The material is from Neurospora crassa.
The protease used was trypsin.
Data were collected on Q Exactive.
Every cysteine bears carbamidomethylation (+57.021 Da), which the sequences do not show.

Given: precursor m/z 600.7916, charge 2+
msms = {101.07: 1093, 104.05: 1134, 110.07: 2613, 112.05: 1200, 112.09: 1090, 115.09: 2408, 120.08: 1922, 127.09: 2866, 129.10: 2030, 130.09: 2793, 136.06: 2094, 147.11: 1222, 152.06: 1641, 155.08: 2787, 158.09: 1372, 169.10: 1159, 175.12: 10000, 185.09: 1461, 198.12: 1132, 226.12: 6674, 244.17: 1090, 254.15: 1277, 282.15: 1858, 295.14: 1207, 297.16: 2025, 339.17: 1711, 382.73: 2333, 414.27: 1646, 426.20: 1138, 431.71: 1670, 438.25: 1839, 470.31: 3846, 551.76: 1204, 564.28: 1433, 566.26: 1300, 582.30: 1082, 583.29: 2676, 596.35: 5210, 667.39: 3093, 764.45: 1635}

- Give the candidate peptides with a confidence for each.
  * [Gln->pyro-Glu]-QAVGPAGS[Phospho]PVVR: 0.99

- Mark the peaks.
  Imm-Q	101.07
Imm-R-NH3	112.09
a2	155.08
y1-NH3	158.09
int(PA)	169.10
y1	175.12
int(GPA)	226.12
a3	254.15
b3	282.15
b4	339.17
y8-H3PO4^2	382.73
y8^2	431.71
y4	470.31
b7	564.28
y6-H3PO4	596.35
y7-H3PO4	667.39
y8-H3PO4	764.45

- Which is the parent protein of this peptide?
  Uncharacterized protein (NCU05265, Q7S8C0), residues 377 to 388.

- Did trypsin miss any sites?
  None were missed.